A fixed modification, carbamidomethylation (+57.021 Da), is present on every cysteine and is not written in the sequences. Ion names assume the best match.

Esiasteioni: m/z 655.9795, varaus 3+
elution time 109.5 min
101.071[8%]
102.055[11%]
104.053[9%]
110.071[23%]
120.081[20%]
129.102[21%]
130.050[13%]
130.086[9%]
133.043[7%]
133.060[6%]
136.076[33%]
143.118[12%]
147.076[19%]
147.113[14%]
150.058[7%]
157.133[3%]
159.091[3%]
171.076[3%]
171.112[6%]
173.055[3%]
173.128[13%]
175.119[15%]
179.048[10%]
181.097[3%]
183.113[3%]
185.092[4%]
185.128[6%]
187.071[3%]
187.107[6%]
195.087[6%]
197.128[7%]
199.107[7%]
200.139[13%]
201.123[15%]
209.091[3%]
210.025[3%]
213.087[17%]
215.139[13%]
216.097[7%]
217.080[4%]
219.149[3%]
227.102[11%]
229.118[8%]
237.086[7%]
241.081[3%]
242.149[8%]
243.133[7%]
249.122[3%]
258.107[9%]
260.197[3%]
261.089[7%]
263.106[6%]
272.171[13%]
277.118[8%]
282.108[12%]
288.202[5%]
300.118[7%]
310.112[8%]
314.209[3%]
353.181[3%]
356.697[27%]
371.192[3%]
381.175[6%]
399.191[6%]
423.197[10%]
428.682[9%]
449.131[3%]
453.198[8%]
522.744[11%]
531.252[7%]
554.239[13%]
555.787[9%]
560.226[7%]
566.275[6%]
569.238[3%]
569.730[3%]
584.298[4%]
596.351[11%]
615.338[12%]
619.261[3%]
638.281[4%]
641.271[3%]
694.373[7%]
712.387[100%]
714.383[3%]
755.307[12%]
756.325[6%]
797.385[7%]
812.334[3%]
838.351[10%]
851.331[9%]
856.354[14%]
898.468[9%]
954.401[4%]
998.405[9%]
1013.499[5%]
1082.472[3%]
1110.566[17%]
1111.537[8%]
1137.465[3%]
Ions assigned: y1 at 147.11 | y2 at 260.20 | y5 at 615.34 | y6 at 712.39 | y6 2+ at 356.70 | y9 at 1013.50 | y10 at 1110.57 | y10 2+ at 555.79 | b2 at 195.09 | b3 at 310.11 | b4 at 423.20 | b5 at 554.24 | b6 at 641.27 | b7 at 755.31 | b8 at 856.35 | b8 2+ at 428.68 | y1-H2O at 129.10 | y1-NH3 at 130.09 | y6-H2O at 694.37 | b8-H2O at 838.35 | b11-H2O at 1137.47 | b11-H2O 2+ at 569.24 | b11-NH3 2+ at 569.73 | b12-NH3 2+ at 619.26 | internal PDS-H2O at 282.11 | internal PDS at 300.12 | internal PPEE at 453.20 | Imm-E at 102.06 | Imm-M at 104.05 | Imm-H at 110.07
Best candidate: GHDLMSNTPDSVPPEELK (prob. 99%)
PTMs: none; Protein match: Aspartate--tRNA ligase, mitochondrial (DARS2, Q6PI48); Stretches of unproven order: G1-H2, D10-V12, P14-E16

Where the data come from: In terms of species, the sample is from Homo sapiens. Experimental condition: material: colorectal tissue, microdissected cells (FFPE); clinical group: normal mucosa. The enzyme used for digestion was trypsin. Precursors were fragmented using HCD.